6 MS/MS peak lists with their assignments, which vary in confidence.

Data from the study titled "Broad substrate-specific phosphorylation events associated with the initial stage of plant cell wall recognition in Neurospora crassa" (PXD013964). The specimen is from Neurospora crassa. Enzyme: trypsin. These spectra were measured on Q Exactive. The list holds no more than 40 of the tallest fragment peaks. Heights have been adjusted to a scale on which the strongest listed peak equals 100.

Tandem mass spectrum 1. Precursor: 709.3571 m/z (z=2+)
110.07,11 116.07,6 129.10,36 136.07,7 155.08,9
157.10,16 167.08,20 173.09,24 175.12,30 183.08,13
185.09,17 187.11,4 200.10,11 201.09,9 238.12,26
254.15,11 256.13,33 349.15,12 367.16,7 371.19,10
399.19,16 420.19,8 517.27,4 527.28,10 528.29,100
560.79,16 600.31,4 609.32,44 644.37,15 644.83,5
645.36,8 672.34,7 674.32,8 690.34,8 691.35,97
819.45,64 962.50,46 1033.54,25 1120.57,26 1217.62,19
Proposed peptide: EAPSAE[+14.0157]KYPNAAR, 90%
Molecular formula: C61H96N18O21
Monoisotopic mass: 1416.6997 Da
Mass error: -0.1 ppm
Protein's organism: Neurospora crassa
Precursor neutral mass: 1416.700 Da
What each peak is:
136.07,imm(Y)
157.10,PS-CO internal
167.08,PS-H2O internal
173.09,a2
175.12,y1
183.08,b2-H2O
185.09,PS internal
201.09,b2
238.12,APS-H2O internal
256.13,APS internal
367.16,b4-H2O
399.19,PSAE[+14.0157] internal
517.27,y9++
527.28,PSAE[+14.0157]K internal
528.29,y5
560.79,y10++
600.31,y11-H2O++
609.32,y11++
644.83,y12++
674.32,y6-NH3
691.35,y6
819.45,y7
962.50,y8
1033.54,y9
1120.57,y10
1217.62,y11

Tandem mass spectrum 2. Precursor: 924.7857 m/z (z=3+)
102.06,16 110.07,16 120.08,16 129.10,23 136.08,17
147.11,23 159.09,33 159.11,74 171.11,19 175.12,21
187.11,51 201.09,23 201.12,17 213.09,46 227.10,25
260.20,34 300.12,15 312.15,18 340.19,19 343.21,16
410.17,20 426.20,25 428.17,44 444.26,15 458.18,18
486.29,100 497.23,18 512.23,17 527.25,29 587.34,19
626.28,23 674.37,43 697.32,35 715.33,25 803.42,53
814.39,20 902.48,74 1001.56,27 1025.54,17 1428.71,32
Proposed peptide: SVADAAEAVETVAEPDSQVVESTPELK via the M+1 peak, 90%
Molecular formula: C117H191N29O48
Monoisotopic mass: 2770.3396 Da
Protein's organism: Neurospora crassa
Precursor neutral mass: 2771.335 Da (M+1 peak)
What each peak is:
102.06,imm(E)
129.10,y1-H2O
147.11,y1
159.11,a2
171.11,VA internal
187.11,b2
201.09,AE internal
201.12,TV internal
213.09,PD internal
227.10,EP internal
260.20,y2
300.12,PDS internal
340.19,PEL internal
426.20,b5-H2O
428.17,PDSQ internal
486.29,y4
497.23,b6-H2O
527.25,PDSQV internal
587.34,y5
626.28,b7-H2O
674.37,y6
697.32,b8-H2O
715.33,b8
803.42,y7
814.39,b9
902.48,y8
1001.56,y9
1428.71,y13

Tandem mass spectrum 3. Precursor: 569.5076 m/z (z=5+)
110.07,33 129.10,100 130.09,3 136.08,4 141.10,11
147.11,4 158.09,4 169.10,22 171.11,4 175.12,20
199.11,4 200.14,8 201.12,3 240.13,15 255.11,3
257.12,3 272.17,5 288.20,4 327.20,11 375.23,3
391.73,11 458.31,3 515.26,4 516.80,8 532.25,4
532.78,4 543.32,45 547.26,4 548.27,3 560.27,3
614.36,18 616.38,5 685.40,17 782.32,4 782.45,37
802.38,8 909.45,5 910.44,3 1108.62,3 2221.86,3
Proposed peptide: LKSDHHVTVDHAGHSIPTKPAAPASIR via the M+1 peak, 90%
Molecular formula: C124H200N40O37
Monoisotopic mass: 2841.4998 Da
Protein's organism: Neurospora crassa
Precursor neutral mass: 2842.502 Da (M+1 peak)
What each peak is:
110.07,imm(H)
141.10,PA-CO internal
158.09,y1-NH3
169.10,PA internal
171.11,PT-CO internal
175.12,y1
199.11,PT internal
201.12,VT internal
240.13,PAA internal
272.17,y5++
288.20,y2
327.20,PTK internal
375.23,y3
391.73,y8++
543.32,y5
614.36,y6
685.40,y7
782.45,y8
802.38,b15-H2O++

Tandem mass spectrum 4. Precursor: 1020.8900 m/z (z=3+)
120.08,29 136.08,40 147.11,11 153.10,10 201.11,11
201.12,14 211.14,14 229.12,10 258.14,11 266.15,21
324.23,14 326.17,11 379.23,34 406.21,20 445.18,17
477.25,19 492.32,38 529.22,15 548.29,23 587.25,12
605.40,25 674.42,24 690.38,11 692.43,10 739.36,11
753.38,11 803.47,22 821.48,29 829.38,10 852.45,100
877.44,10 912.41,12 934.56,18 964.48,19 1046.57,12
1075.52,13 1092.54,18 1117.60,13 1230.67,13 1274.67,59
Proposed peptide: VEGQDPLIPPALLISEIPMTDAALETVVK via the M+1 peak, 90%
Molecular formula: C138H231N31O44S
Monoisotopic mass: 3058.6512 Da
Protein's organism: Neurospora crassa
Precursor neutral mass: 3059.648 Da (M+1 peak)
What each peak is:
147.11,y1
201.12,a2
229.12,b2
258.14,a3
266.15,PPA internal
324.23,PLI internal
326.17,DPL internal
379.23,IPPA internal
445.18,PMTD internal
492.32,PPALL internal
529.22,b5
587.25,PMTDAA internal
605.40,PPALLI internal
739.36,b7
852.45,b8
1046.57,b10
1117.60,b11
1230.67,b12
1274.67,y12

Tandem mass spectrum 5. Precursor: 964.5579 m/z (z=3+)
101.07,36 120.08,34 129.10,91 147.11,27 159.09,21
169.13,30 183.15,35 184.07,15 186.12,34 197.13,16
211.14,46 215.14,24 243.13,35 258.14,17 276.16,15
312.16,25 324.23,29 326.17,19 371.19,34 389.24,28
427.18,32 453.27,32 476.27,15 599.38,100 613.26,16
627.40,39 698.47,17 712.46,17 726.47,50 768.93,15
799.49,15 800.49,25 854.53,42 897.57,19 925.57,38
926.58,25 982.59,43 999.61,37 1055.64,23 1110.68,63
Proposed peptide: RIMLLVQAGKPVDDWIETLLPLLEK via the M+1 peak, 99%
Molecular formula: C134H224N32O36S
Monoisotopic mass: 2889.6402 Da
Protein's organism: Neurospora crassa
Precursor neutral mass: 2890.652 Da (M+1 peak)
What each peak is:
101.07,imm(Q)
129.10,y1-H2O
147.11,y1
159.09,imm(W)
169.13,PV-CO internal
183.15,LP-CO internal
186.12,GK internal
197.13,PV internal
211.14,LP internal
215.14,TL internal
243.13,IE internal
258.14,y2-H2O
276.16,y2
312.16,PVD internal
324.23,LLP internal
389.24,y3
427.18,PVDD internal
453.27,PLLE internal
599.38,y5
613.26,PVDDW internal
627.40,b5
698.47,a6
712.46,y6
726.47,b6
768.93,b14++
854.53,b7
897.57,a8
925.57,b8
982.59,b9
1055.64,y9
1110.68,b10

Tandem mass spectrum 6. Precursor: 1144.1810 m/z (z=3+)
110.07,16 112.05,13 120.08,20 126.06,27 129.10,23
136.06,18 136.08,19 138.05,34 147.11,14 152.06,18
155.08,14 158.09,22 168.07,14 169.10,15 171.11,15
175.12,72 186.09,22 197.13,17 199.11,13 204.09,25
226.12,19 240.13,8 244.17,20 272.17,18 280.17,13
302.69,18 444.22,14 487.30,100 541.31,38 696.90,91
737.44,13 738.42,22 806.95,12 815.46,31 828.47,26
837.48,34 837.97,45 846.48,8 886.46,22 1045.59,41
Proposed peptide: NADEM[+15.9949]GDS[+79.9663]VSDLSQLPTT[+79.9663]PTISTRPGPTPLR via the M+1 peak, 20% or NADEM[+15.9949]GDSVS[+79.9663]DLSQLPTT[+79.9663]PTISTRPGPTPLR via the M+1 peak, 20% or NADEM[+15.9949]GDSVSDLS[+79.9663]QLPTT[+79.9663]PTISTRPGPTPLR via the M+1 peak, 15%
Precursor neutral mass: 3429.521 Da (M+1 peak)
What each peak is, taking the likeliest candidate:
158.09,a2
175.12,y1
186.09,b2
541.31,y10++
696.90,y13++
738.42,y14-H3PO4++
837.48,y16-H3PO4++
886.46,y16++